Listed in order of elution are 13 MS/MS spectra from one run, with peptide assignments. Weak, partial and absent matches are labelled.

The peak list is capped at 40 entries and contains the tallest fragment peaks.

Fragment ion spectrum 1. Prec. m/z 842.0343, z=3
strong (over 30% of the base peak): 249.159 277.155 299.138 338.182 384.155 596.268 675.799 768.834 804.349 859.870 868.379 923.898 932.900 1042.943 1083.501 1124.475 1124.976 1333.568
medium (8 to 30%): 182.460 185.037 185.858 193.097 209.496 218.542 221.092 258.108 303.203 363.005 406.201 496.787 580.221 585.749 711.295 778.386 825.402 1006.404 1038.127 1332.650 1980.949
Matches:
1. IYYGYEQAGEPQEERDEEYR (confident)
Calculated mass: 2523.0826 Da
Precursor mass error: -0.6 ppm
Backbone bonds with an ion: 10 of 19
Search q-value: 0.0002
Species: Chlorobaculum tepidum
Matched peaks: internal-YG-CO (193.097); internal-YG (221.092); a2 (249.159); internal-EQ (258.108); b2 (277.155); y2 (338.182); internal-YYG (384.155); y4 (596.268); y10 2+ (675.799); y5 (711.295); y12 2+ (768.834); y13 2+ (804.349); y14-NH3 2+ (859.870); y14 2+ (868.379); y15-H2O 2+ (923.898); y15 2+ (932.900); y17 2+ (1042.943); y18 2+ (1124.475); y18 2+ M+1 (1124.976); y10-NH3 (1333.568)

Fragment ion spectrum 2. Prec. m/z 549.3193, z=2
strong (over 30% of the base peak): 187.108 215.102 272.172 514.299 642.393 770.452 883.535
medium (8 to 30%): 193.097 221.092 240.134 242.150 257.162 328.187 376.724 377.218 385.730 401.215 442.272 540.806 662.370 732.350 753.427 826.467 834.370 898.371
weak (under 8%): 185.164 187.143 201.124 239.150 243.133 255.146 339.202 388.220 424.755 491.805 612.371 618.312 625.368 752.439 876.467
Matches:
1. DVIQKIEPR (confident)
Calculated mass: 1096.6241 Da
Precursor mass error: -0.0 ppm
Backbone bonds with an ion: 7 of 8
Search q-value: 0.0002
Species: Chlorobaculum tepidum
Matched peaks: a2 (187.108); b2 (215.102); internal-IQ (242.150); internal-IE (243.133); y2-NH3 (255.146); internal-QK (257.162); y2 (272.172); b3 (328.187); y6-H2O 2+ (376.724); y6-NH3 2+ (377.218); y6 2+ (385.730); y3 (401.215); y7 2+ (442.272); y8 2+ (491.805); y4 (514.299); precursor-NH3 2+ (540.806); y5-NH3 (625.368); y5 (642.393); y6-H2O (752.439); y6-NH3 (753.427); y6 (770.452); b7 (826.467); y7 (883.535)

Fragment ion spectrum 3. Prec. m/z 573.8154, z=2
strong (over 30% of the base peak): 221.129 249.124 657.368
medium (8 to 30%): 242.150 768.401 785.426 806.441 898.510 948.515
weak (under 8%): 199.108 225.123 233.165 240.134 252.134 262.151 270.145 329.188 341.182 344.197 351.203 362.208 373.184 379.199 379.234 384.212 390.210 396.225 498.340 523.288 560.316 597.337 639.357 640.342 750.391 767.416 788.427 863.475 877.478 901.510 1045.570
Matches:
1. TFIQPGIQSR (confident)
Calculated mass: 1145.6193 Da
Precursor mass error: -2.7 ppm
Backbone bonds with an ion: 7 of 9
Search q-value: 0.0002
Species: Chlorobaculum tepidum
Matched peaks: a2 (221.129); internal-IQ (242.150); b2 (249.124); y2 (262.151); y6 2+ (329.188); b3-H2O (344.197); b3 (362.208); y3-NH3 (373.184); y7-H2O 2+ (384.212); y3 (390.210); internal-IQPG (396.225); y9 2+ (523.288); y5 (560.316); y6-H2O (639.357); y6-NH3 (640.342); y6 (657.368); y7-H2O (767.416); y7-NH3 (768.401); y7 (785.426); y8 (898.510); y9 (1045.570)

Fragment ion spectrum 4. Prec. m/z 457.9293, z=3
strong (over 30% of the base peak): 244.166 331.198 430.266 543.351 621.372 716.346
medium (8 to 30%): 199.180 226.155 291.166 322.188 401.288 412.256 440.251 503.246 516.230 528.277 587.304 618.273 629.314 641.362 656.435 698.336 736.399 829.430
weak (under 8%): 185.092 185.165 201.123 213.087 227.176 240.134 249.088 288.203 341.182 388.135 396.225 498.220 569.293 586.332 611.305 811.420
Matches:
1. SLKEEELIVSPK (confident)
Calculated mass: 1370.7657 Da
Precursor mass error: +0.3 ppm
Backbone bonds with an ion: 7 of 11
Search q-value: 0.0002
Species: Chlorobaculum tepidum
Matched peaks: internal-SP (185.092); internal-LI-CO (199.180); b2 (201.123); y2-H2O (226.155); internal-LI (227.176); y2 (244.166); y3 (331.198); internal-EEE (388.135); y4-H2O (412.256); y4 (430.266); b4-H2O (440.251); internal-KEEE (516.230); y5 (543.351); b5-H2O (569.293); y10 2+ (586.332); b5 (587.304); y6 (656.435); b6-H2O (698.336); b6 (716.346); b7-H2O (811.420); b7 (829.430)

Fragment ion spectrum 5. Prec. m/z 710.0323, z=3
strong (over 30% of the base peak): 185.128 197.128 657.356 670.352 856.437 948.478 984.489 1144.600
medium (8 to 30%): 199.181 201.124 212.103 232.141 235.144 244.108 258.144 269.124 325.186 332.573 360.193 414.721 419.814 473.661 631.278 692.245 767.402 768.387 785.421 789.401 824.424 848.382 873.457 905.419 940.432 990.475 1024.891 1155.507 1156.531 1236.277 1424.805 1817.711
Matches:
1. KIAENGGWQPVYQGPNIEK (probable)
Calculated mass: 2127.0749 Da
Precursor mass error: +0.1 ppm
Backbone bonds with an ion: 6 of 18
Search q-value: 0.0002
Species: Chlorobaculum tepidum
Matched peaks: internal-IA (185.128); internal-PV (197.128); internal-PN (212.103); internal-GW (244.108); y2-H2O (258.144); internal-GPN (269.124); internal-QPV (325.186); internal-PVY (360.193); y6 (657.356); b7 (670.352); y7-H2O (767.402); y7-NH3 (768.387); y7 (785.421); b8 (856.437); y8 (948.478); b9 (984.489); y10 (1144.600)

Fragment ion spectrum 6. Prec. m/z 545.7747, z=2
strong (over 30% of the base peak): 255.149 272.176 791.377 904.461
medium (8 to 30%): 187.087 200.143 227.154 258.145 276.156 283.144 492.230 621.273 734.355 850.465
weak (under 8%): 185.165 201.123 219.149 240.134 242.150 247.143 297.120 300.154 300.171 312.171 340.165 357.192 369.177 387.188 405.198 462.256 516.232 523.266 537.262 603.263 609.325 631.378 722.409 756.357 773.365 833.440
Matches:
1. WLGIESEEK (confident)
Calculated mass: 1089.5342 Da
Precursor mass error: +0.6 ppm
Backbone bonds with an ion: 7 of 8
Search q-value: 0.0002
Species: Chlorobaculum tepidum
Matched peaks: y2-H2O (258.145); a2 (272.176); y2 (276.156); internal-GIE (300.154); b2 (300.171); b3 (357.192); y3-H2O (387.188); y3 (405.198); y4 (492.230); precursor-NH3 2+ (537.262); y5-H2O (603.263); y5 (621.273); y6 (734.355); y7-H2O (773.365); y7 (791.377); y8 (904.461)

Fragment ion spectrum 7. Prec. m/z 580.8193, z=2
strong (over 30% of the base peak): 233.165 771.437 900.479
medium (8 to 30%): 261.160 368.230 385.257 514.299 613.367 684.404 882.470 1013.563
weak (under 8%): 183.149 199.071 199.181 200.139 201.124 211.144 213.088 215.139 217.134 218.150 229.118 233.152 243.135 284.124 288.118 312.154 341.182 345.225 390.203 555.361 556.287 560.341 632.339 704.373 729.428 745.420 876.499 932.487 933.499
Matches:
1. FLESAVEPLR (confident)
Calculated mass: 1159.6237 Da
Precursor mass error: +0.3 ppm
Backbone bonds with an ion: 7 of 9
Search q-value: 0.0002
Species: Chlorobaculum tepidum
Matched peaks: internal-PL-CO (183.149); internal-VE-CO (201.124); internal-PL (211.144); internal-LE-CO (215.139); internal-VE (229.118); a2 (233.165); internal-LE (243.135); b2 (261.160); internal-ESA (288.118); y3-NH3 (368.230); y3 (385.257); b3 (390.203); y4 (514.299); y5 (613.367); y6 (684.404); y7 (771.437); y8-H2O (882.470); y8 (900.479); y9 (1013.563)

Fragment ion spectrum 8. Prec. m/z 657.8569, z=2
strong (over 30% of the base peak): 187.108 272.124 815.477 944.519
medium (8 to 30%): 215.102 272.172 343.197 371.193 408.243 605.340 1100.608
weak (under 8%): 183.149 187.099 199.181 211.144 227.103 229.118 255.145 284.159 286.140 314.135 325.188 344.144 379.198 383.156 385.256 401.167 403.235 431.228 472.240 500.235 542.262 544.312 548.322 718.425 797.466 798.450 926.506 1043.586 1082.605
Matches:
1. DVGVEPLGYLPR (confident)
Calculated mass: 1313.6980 Da
Precursor mass error: +1.0 ppm
Backbone bonds with an ion: 9 of 11
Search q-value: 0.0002
Species: Chlorobaculum tepidum
Matched peaks: internal-PL-CO (183.149); a2 (187.108); internal-PL (211.144); b2 (215.102); internal-EP (227.103); internal-VE (229.118); y2-NH3 (255.145); b3 (272.124); y2 (272.172); internal-GVE (286.140); a4 (343.197); b4 (371.193); y3 (385.256); y7 2+ (408.243); internal-PLGY (431.228); a5 (472.240); b5 (500.235); internal-PLGYL (544.312); y4 (548.322); y5 (605.340); y6 (718.425); y7-NH3 (798.450); y7 (815.477); y8-H2O (926.506); y8 (944.519); y9 (1043.586); y10-H2O (1082.605); y10 (1100.608)

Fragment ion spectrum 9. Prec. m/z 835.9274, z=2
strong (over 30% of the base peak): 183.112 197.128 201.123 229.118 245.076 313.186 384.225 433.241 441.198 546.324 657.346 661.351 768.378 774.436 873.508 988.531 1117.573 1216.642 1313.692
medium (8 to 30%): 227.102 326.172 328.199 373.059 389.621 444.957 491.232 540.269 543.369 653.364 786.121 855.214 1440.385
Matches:
1. LDEPVEDVIDLSQAK (confident)
Calculated mass: 1669.8410 Da
Precursor mass error: -0.5 ppm
Backbone bonds with an ion: 10 of 14
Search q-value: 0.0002
Species: Chlorobaculum tepidum
Matched peaks: internal-PV (197.128); a2 (201.123); internal-EP (227.102); b2 (229.118); internal-DE (245.076); internal-EPV (326.172); y3-H2O (328.199); y4 (433.241); internal-DEPV (441.198); internal-PVEDV (540.269); y5 (546.324); y12 2+ (657.346); y6 (661.351); y7 (774.436); y8 (873.508); y9 (988.531); y10 (1117.573); y11 (1216.642); y12 (1313.692)

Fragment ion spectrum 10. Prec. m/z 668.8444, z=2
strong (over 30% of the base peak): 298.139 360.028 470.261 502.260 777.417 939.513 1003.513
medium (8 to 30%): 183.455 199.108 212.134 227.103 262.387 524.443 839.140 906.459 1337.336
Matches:
1. VSFPEAVEM(ox)LAK (probable)
Calculated mass: 1335.6744 Da
Precursor mass error: -0.1 ppm
Backbone bonds with an ion: 3 of 11
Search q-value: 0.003
Species: Chlorobaculum tepidum
Matched peaks: internal-PE-CO (199.108); internal-PE (227.103); internal-PEA (298.139); y9-CH4SO 2+ (470.261); y9 2+ (502.260); y7 (777.417); y8 (906.459); y9-CH4SO (939.513); y9 (1003.513)

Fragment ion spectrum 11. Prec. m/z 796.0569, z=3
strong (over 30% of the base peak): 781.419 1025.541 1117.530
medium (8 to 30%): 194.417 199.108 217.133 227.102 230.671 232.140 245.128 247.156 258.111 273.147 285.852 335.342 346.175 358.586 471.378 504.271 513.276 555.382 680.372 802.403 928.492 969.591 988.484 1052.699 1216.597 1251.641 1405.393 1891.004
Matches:
1. ALGSVDTDAAFSPEPFTTLYQR (possible)
Matched peaks: internal-PE-CO (199.108); internal-PF-CO (217.133); internal-PE (227.102); internal-PF (245.128); internal-DAA (258.111); internal-PFT (346.175); y8-H2O 2+ (504.271); y8 2+ (513.276); y5 (680.372); y6 (781.419); y7 (928.492); y8 (1025.541); b12-H2O (1117.530); y10 (1251.641)

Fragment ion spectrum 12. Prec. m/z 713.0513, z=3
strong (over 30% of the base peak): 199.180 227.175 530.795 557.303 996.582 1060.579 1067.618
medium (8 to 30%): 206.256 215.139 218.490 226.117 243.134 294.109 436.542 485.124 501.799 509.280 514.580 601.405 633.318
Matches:
1. IIIETFAAM(ox)APNTM(ox)TVLLR (possible)
Matched peaks: a2 (199.180); internal-IE-CO (215.139); b2 (227.175); internal-IE (243.134); y9 2+ (530.795); y10-H2O 2+ (557.303); y5 (601.405); y9-CH4SO (996.582); y9 (1060.579); y10-CH4SO (1067.618)

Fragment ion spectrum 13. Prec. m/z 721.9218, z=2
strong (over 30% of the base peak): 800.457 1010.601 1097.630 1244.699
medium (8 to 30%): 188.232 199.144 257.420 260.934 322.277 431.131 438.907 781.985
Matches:
1. VVFSPLEALQIAR (probable)
Calculated mass: 1441.8293 Da
Precursor mass error: -0.2 ppm
Backbone bonds with an ion: 4 of 12
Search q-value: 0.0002
Species: Chlorobaculum tepidum
Matched peaks: b2 (199.144); y7 (800.457); y9 (1010.601); y10 (1097.630); y11 (1244.699)

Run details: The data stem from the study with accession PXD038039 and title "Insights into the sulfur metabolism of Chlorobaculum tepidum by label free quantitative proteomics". Sample origin: Chlorobaculum tepidum TLS. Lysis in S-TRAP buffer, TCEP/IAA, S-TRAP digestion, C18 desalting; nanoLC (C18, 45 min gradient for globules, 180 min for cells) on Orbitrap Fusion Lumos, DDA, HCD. Sample conditions: material: extracellular sulfur globules; time: 20 hours post incubation. The peptides result from digestion with trypsin. Fragmentation used: HCD.